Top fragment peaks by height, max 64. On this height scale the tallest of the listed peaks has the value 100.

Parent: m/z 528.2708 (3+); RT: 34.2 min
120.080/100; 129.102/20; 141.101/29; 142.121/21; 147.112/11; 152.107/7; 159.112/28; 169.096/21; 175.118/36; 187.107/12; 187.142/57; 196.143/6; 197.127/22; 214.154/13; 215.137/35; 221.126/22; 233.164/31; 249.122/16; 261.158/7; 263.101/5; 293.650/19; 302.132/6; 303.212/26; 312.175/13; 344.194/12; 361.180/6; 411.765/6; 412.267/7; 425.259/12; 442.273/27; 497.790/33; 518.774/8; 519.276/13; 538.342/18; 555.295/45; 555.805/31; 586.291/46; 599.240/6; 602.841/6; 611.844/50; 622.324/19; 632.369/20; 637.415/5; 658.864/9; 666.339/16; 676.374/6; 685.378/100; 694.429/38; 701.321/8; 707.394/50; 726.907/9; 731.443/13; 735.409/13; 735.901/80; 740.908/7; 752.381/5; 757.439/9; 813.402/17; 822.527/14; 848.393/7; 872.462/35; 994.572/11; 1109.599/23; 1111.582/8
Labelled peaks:
* 120.080 = imm. F
* 175.118 = y1
* 293.650 = y5^2
* 361.180 = y3
* 586.291 = y5
* 622.324 = b7
* 701.321 = y6
* 735.409 = b8
* 848.393 = y7
Sequence: HLGTVGGLFDPQGER
ID confidence: 0.90
Formula: C69H107N21O22
Calculated monoisotopic mass: 1581.7900 Da
Precursor mass error: +0.4 ppm
Matched intensity: 18%
Backbone bonds with an ion: 6 of 14
Residues whose order the peaks leave open: H1-G7, P11-Q12, G13-E14

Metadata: Digestion enzyme: trypsin. Acquired on Orbitrap Exploris 480 with HCD.